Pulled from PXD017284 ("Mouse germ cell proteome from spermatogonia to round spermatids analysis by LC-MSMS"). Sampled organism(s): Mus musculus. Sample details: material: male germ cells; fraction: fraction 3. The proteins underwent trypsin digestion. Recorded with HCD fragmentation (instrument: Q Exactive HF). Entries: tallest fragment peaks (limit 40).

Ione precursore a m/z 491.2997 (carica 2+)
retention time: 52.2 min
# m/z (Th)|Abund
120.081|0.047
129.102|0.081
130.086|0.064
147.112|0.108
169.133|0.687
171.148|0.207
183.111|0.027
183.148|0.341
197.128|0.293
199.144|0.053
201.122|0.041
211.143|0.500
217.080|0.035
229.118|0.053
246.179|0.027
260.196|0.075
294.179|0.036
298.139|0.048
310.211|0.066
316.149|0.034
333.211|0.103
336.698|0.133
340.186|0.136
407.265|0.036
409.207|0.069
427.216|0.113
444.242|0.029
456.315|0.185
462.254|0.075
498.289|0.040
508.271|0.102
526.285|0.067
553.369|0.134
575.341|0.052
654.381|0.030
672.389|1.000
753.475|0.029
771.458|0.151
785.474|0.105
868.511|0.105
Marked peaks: 147.112 y1, 246.179 y2, 333.211 y3, 462.254 y4, 575.341 y5, 672.389 y6, 336.698 y6(2+), 771.458 y7, 868.511 y8, 211.143 b2, 310.211 b3, 407.265 b4, 129.102 y1-H2O, 130.086 y1-NH3, 444.242 y4-H2O, 654.381 y6-H2O, 183.148 a2, 169.133 int(PV-CO), 197.128 int(PV), 217.080 int(ES), 294.179 int(PVP), 298.139 int(ESV-H2O), 316.149 int(ESV), 340.186 int(PLE), 427.216 int(PLES), 526.285 int(PLESV)
Candidate sequences:
1. LPVPLESVK (prob. 99%)
Modifications: none
Matched intensity: 79%
Backbone bonds with an ion: 8 of 8
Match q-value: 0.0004
Source protein: E3 SUMO-protein ligase RanBP2 (Ranbp2, Q9ERU9)
Species: Mus musculus
Precursor neutral mass: 980.585 Da
Order not shown by the fragments: none